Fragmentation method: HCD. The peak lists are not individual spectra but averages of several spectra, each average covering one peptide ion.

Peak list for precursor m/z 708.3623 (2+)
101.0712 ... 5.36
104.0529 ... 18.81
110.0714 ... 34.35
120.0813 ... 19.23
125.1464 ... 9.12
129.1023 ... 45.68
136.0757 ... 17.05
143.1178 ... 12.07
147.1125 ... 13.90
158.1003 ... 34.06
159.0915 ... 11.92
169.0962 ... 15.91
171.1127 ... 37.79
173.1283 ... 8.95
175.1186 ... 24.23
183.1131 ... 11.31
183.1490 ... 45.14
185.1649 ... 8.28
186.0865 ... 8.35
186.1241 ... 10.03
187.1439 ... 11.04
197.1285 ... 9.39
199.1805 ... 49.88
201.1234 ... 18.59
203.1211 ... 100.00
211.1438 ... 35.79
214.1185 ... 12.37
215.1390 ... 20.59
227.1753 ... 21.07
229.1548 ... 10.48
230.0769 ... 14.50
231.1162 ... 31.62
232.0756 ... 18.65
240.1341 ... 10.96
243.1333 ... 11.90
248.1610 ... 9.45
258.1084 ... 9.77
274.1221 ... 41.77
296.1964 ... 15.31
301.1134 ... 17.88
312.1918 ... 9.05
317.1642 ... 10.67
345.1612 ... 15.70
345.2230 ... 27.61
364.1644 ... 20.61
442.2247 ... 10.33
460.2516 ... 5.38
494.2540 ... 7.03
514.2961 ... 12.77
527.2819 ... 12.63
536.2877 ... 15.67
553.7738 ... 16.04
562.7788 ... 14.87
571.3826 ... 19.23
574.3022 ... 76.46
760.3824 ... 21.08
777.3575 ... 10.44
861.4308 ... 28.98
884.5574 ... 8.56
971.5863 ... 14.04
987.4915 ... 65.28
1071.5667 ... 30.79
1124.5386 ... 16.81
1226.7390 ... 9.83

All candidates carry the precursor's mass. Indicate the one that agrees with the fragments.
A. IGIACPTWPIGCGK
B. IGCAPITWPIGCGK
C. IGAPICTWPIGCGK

Answer B: IGCAPITWPIGCGK. Matched b and y ions stand at 6 for A, 10 for B and 6 for C.

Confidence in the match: 99%
Peak assignments: y1 at 147.1125; y4 at 364.1644; y6 at 574.3022; y7 at 760.3824; y8 at 861.4308; y10 at 1071.5667; y10^2+ at 536.2877; b2 at 171.1127; b3 at 274.1221; b4 at 345.1612; y1-18 at 129.1023; y2-18 at 186.1241; y10-18^2+ at 527.2819; a2 at 143.1178; a4 at 317.1642; int(GCA) at 232.0756; int(PIT) at 312.1918; W immonium at 159.0915